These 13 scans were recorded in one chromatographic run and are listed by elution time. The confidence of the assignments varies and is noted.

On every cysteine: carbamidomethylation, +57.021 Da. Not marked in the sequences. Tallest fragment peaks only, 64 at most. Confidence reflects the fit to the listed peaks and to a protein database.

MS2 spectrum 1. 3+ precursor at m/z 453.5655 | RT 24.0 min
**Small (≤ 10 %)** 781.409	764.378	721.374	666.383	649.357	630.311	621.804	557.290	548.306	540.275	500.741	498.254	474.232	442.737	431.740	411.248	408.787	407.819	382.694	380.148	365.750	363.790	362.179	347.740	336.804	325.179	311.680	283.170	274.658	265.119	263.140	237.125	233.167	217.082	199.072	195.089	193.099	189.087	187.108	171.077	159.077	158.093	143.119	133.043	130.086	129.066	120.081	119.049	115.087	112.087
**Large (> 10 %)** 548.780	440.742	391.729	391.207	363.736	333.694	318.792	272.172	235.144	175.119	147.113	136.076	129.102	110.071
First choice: VYTDVN(deam)THRPR
Confidence in the match: confident, 99%
Close rivals: nothing close
Elemental formula: C58H91N19O19
Peak annotations:
110.07 Imm-H
112.09 Imm-R-NH3
136.08 Imm-Y
158.09 y1-NH3
175.12 y1
189.09 internal-TD-CO
199.07 internal-TD-H2O
217.08 internal-TD
235.14 a2
237.13 internal-YT-CO
263.14 b2
265.12 internal-YT
272.17 y2
274.66 y4-NH3^2+
283.17 y4^2+
325.18 y5-NH3^2+
333.69 y5^2+
380.15 internal-YTD
382.69 y6-NH3^2+
391.21 y6^2+
411.25 y3-NH3
431.74 y7-H2O^2+
440.74 y7^2+
498.25 y8^2+
548.31 y4-NH3
548.78 y9^2+
621.80 y10-NH3^2+
630.31 y10^2+
649.36 y5-NH3
666.38 y5
764.38 y6-NH3
781.41 y6

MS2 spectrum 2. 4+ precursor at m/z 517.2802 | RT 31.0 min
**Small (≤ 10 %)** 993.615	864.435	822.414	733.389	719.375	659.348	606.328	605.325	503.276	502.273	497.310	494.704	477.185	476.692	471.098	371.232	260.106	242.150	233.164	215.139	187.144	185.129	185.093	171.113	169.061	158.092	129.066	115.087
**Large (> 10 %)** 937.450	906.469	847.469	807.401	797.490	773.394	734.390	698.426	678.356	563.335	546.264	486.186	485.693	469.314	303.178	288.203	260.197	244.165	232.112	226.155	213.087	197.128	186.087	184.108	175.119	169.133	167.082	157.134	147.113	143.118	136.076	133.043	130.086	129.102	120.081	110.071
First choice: IKELN(deam)NACEPVVTQPKPK
Confidence in the match: possible, 60%
Close rivals: IKELNNACEPVVTQPKPK isolated at M+1, unlikely, 20%; IKELNN(deam)ACEPVVTQPKPK, unlikely, 10%
Peak annotations under the best match:
129.10 y1-H2O
130.09 y1-NH3
133.04 Imm-C(cam)
147.11 y1
226.16 y2-H2O
244.17 y2
371.23 b3
469.31 y4
497.31 y9^2+
698.43 y6
734.39 y13^2+
797.49 y7
993.62 y9

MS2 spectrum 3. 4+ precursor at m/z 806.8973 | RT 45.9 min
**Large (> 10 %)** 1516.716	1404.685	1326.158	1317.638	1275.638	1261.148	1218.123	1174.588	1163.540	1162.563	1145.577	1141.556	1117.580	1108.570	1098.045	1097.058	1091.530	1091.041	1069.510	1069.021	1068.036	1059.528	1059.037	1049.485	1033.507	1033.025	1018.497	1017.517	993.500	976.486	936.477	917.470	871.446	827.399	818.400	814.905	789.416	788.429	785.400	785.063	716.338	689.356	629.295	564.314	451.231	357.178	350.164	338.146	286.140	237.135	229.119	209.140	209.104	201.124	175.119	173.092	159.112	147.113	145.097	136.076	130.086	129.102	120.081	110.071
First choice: TAGGTSVESSLVTYELHSRPEQDKFSQAAK isolated at M+1
Confidence in the match: probable, 90%
Close rivals: nothing close
Elemental formula: C138H219N39O50
Peak annotations:
110.07 Imm-H
120.08 Imm-F
129.10 y1-H2O
130.09 y1-NH3
136.08 Imm-Y
145.10 y3^2+
147.11 y1
173.09 b2
201.12 y2-NH3
814.91 y14^2+
871.45 y15^2+
1017.52 y17^2+
1059.04 y18-H2O^2+
1059.53 y18-NH3^2+
1068.04 y18^2+
1108.57 y19-H2O^2+
1117.58 y19^2+
1261.15 y22^2+

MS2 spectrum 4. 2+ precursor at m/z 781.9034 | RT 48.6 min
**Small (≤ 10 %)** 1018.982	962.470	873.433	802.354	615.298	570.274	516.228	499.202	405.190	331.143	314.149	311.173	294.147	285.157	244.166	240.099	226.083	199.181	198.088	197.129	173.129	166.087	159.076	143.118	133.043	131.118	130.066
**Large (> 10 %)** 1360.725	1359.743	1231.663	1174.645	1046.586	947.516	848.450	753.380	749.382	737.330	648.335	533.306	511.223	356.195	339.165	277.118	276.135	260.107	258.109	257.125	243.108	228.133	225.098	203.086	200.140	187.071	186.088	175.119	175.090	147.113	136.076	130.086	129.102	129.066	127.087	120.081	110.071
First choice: AMGAGQVVVTDLSASR isolated at M+1
Confidence in the match: confident, 99%
Close rivals: nothing close
Elemental formula: C64H112N20O23S
Peak annotations:
129.07 internal-GA
159.08 internal-SA
175.09 a2
175.12 y1
186.09 internal-GQ
200.14 internal-QV-CO
203.09 b2
228.13 internal-QV
257.13 internal-AGQ
260.11 b3
285.16 internal-GQV
314.15 internal-GAGQ
331.14 b4
356.20 internal-AGQV
499.20 b6-NH3
516.23 b6
533.31 y5
615.30 b7
648.34 y6
749.38 y7
848.45 y8
947.52 y9
1046.59 y10
1174.65 y11
1231.66 y12
1359.74 y14

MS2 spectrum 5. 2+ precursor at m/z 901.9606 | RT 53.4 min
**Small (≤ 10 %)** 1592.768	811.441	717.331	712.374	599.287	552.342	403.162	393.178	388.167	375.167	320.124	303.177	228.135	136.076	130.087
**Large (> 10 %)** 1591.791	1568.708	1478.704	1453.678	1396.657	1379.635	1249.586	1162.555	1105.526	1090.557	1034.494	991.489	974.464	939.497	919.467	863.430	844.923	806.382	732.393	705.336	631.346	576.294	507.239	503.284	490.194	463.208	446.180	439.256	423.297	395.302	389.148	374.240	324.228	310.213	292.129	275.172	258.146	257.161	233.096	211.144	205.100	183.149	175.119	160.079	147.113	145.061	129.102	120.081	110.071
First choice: LPLVECVQMTQEVQK isolated at M+1
Confidence in the match: confident, 99%
Close rivals: nothing close
Elemental formula: C77H132N20O25S2
Peak annotations:
129.10 y1-H2O
130.09 y1-NH3
147.11 y1
183.15 a2
211.14 b2
257.16 y2-H2O
258.15 y2-NH3
275.17 y2
310.21 internal-PLV
324.23 b3
374.24 y3
388.17 internal-CVQ
389.15 internal-VEC
395.30 a4
423.30 b4
439.26 internal-PLVE
490.19 internal-MTQE
503.28 y4
552.34 b5
599.29 internal-PLVEC
631.35 y5
712.37 b6
732.39 y6
811.44 b7
844.92 y14^2+
863.43 y7
939.50 b8
974.46 y8-NH3
991.49 y8
1090.56 y9
1379.64 y11
1478.70 y12
1591.79 y13

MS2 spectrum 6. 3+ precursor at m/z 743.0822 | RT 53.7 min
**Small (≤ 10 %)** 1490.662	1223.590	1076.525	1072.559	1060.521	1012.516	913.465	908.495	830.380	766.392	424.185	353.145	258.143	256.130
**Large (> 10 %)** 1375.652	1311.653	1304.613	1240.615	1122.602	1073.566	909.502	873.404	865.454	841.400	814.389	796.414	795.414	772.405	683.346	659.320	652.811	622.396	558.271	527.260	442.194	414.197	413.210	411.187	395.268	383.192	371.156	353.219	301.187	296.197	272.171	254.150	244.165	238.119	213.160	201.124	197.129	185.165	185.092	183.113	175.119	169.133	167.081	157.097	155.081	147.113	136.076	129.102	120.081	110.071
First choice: VPVVVQPSVGAAPGPVITPCPGK isolated at M+1
Confidence in the match: probable, 90%
Close rivals: nothing close
Elemental formula: C101H168N26O28S
Peak annotations:
129.10 y1-H2O
147.11 y1
169.13 a2
197.13 b2
296.20 b3
301.19 y3
395.27 b4
558.27 y5
622.40 b6
659.32 y6
772.41 y7
1122.60 y11

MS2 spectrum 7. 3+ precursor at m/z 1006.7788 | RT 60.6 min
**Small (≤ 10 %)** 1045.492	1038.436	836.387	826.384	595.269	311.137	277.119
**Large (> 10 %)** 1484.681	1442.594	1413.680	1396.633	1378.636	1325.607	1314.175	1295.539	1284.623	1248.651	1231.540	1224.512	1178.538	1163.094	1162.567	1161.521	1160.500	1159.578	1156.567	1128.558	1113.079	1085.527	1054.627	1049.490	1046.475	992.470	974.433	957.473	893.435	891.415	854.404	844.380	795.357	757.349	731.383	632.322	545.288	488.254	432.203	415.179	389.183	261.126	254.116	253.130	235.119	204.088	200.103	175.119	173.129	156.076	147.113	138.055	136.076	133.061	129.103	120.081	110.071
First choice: RQDLEDSLQAQQ(deam)YFADANEAESWM(ox)R
Confidence in the match: likely, 75%
Close rivals: RQDLEDSLQAQQYFADANEAESWM(ox)R isolated at M+1, unlikely, 15%
Peak annotations under the best match:
120.08 Imm-F
136.08 Imm-Y
175.12 y1
595.27 y4
757.35 b6
795.36 y6
826.38 b7-H2O
844.38 b7
957.47 b8
974.43 y8-CH4SO
1038.44 y8
1085.53 b9
1156.57 b10
1160.50 y10-CH4SO
1224.51 y10
1231.54 y11-CH4SO
1284.62 b11
1295.54 y11
1396.63 b12-NH3
1413.68 b12
1442.59 y12

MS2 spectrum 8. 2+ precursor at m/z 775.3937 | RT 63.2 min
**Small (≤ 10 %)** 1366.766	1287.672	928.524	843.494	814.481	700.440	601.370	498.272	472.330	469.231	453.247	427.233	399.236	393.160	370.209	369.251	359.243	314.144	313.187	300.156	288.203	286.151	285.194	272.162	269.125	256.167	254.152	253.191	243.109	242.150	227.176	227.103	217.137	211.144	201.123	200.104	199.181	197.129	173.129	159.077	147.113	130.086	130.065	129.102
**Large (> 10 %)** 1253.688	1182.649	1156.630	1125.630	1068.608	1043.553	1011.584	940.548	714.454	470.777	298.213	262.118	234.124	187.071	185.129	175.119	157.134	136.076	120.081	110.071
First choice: NFMLDNNGELLIR isolated at M+1
Confidence in the match: probable, 95%
Close rivals: nothing close
Elemental formula: C67H109N19O21S
Peak annotations:
120.08 Imm-F
175.12 y1
234.12 a2
262.12 b2
288.20 y2
393.16 b3
700.44 y6
814.48 y7
928.52 y8
1043.55 y9
1156.63 y10
1287.67 y11

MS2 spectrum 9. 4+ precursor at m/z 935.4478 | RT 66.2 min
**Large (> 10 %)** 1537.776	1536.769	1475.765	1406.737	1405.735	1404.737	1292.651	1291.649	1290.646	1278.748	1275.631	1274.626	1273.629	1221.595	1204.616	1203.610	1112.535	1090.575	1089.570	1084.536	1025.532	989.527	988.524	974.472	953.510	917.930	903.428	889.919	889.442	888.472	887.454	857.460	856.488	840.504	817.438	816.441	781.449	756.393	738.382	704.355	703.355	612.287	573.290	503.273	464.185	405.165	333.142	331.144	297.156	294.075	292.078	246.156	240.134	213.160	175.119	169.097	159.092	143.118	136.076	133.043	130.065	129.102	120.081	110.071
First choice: IAGTNAEVM(ox)PAQWEFQIGPCEGIHMGDHLWVAR isolated at M+2
Confidence in the match: likely, 80%
Close rivals: IAGTNAEVM(ox)PAQWEFQ(deam)IGPCEGIHMGDHLWVAR isolated at M+1, unlikely, 10%
Peak annotations under the best match:
110.07 Imm-H
120.08 Imm-F
133.04 Imm-C(cam)
159.09 Imm-W
175.12 y1
246.16 y2
297.16 internal-PAQ
612.29 y16^3+
738.38 b8-H2O
756.39 b8
781.45 y6
903.43 b9
917.93 y16^2+
974.47 y17^2+
1084.54 y9
1221.60 y10

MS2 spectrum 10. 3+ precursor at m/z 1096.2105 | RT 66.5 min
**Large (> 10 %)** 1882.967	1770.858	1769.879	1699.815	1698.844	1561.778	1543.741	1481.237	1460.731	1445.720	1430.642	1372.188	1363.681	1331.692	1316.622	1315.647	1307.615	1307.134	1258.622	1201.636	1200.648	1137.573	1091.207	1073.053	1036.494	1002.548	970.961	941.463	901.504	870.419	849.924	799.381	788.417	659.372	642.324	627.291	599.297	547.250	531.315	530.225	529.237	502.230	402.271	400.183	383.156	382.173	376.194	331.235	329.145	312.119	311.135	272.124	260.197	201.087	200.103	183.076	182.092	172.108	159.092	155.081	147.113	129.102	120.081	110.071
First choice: LNDHFPLVIWQTGSGTQTNMNVNEVISNR isolated at M+2
Confidence in the match: unlikely, 25%
Close rivals: EAAEIHLRLGQIQRYCELMVELGEWDK, unlikely, 25%
Peak annotations under the best match:
110.07 Imm-H
120.08 Imm-F
159.09 Imm-W
376.19 y3
599.30 a5
627.29 b5

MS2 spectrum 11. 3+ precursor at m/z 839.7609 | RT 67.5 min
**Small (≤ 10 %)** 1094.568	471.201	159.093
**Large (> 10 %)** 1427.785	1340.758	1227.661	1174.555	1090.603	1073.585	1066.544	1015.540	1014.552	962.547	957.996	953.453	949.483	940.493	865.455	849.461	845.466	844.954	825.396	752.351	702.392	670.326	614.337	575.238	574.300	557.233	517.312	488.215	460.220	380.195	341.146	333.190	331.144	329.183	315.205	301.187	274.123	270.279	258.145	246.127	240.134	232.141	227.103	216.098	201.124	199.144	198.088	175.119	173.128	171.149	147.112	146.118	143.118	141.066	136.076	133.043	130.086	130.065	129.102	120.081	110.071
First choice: ASGLCLPENFSIHQIFGQAISAR isolated at M+1
Confidence in the match: confident, 99%
Close rivals: nothing close
Elemental formula: C111H174N32O33S
Peak annotations:
110.07 Imm-H
120.08 Imm-F
133.04 Imm-C(cam)
141.07 b2-H2O
173.13 internal-SI-CO
175.12 y1
198.09 b3-H2O
201.12 internal-SI
216.10 b3
227.10 internal-PE
240.13 internal-SGL-H2O
246.13 internal-LC-CO
258.15 internal-SGL
274.12 internal-LC
301.19 a4
329.18 b4
331.14 internal-GLC
333.19 y3
341.15 internal-PEN
471.20 b5-H2O
488.22 internal-PENF
517.31 y5
614.34 y11^2+
702.39 y7
825.40 b15-H2O^2+
844.95 y15^2+
849.46 y8
949.48 y17-NH3^2+
958.00 y17^2+
962.55 y9
1014.55 y18^2+
1073.59 y10-NH3
1090.60 y10
1094.57 y19^2+
1227.66 y11
1340.76 y12
1427.79 y13

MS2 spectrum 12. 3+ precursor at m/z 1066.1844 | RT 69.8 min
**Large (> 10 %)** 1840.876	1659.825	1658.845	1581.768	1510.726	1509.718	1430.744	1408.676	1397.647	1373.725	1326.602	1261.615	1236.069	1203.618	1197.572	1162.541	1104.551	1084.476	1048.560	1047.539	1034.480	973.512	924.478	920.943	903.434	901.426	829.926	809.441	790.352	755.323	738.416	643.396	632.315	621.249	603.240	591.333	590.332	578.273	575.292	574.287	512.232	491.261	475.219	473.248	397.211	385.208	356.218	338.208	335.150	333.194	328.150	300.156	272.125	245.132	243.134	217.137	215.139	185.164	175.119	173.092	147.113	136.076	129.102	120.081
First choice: EILVGDVGQTVEDPYATFVQMLPDKDCR isolated at M+1
Confidence in the match: likely, 75%
Close rivals: EILVGDVGQ(deam)TVEDPYATFVQMLPDKDCR, unlikely, 15%
Peak annotations under the best match:
120.08 Imm-F
136.08 Imm-Y
175.12 y1
215.14 a2
243.13 b2
272.13 internal-VGD
335.15 y2
338.21 b3-H2O
356.22 b3
385.21 internal-LVGD
578.27 y4
790.35 y6
903.43 y7
920.94 y15^2+
1034.48 y8
1162.54 y9
1261.62 y10
1408.68 y11
1509.72 y12
1510.73 y12 isotope
1840.88 y15

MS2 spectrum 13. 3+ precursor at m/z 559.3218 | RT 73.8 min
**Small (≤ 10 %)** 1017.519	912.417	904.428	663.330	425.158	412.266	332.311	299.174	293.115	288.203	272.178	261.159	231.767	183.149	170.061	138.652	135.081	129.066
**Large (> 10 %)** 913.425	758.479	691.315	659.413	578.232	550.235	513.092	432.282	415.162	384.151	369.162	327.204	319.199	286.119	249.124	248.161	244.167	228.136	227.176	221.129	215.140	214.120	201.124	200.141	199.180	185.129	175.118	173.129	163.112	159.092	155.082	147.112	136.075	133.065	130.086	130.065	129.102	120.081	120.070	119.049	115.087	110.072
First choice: LIPGMEYIVNIIATK isolated at M+1
Confidence in the match: confident, 99%
Close rivals: nothing close
Elemental formula: C78H131N17O21S
Peak annotations:
129.10 y1-H2O
130.09 y1-NH3
136.08 Imm-Y
147.11 y1
199.18 a2
227.18 b2
248.16 y2
319.20 y3
327.20 internal-IVN
415.16 internal-PGME
432.28 y4
578.23 internal-PGMEY
659.41 y6
691.32 internal-PGMEYI
758.48 y7

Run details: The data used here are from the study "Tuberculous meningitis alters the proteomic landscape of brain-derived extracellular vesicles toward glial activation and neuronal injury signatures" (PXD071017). The sample was taken from Oryctolagus cuniculus. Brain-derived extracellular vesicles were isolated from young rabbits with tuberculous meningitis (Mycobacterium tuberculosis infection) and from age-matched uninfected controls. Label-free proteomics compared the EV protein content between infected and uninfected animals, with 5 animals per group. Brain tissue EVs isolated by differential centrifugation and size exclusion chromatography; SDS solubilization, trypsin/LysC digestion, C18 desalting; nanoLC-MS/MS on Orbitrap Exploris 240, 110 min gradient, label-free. Sample conditions: material: brain-derived extracellular vesicles. The digest was prepared with trypsin. Spectrometer: Orbitrap Exploris 240.